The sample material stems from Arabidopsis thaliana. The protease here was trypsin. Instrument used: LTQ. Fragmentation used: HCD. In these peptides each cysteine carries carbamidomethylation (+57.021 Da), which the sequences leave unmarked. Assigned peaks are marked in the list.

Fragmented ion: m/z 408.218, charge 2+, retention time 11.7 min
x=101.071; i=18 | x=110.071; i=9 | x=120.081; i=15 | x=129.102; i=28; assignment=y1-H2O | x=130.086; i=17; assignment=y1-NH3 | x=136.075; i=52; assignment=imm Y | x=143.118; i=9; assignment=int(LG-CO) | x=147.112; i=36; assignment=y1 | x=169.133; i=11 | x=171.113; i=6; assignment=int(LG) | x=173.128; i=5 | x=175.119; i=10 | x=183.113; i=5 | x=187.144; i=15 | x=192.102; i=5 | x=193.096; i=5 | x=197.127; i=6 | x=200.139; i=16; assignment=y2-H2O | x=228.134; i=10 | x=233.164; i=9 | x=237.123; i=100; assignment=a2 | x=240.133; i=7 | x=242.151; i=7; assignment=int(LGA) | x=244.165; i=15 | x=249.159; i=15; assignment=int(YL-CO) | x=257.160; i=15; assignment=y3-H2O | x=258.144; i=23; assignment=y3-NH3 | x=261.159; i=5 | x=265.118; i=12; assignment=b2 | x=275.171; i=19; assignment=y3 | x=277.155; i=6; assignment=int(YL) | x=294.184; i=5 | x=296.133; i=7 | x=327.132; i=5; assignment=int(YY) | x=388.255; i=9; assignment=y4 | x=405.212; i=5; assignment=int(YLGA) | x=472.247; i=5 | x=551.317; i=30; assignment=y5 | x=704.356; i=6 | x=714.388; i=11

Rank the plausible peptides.
1. TYYLGAK (0.99)

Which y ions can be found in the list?
y1, y3, y4 and y5.

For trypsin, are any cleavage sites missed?
The peptide contains none.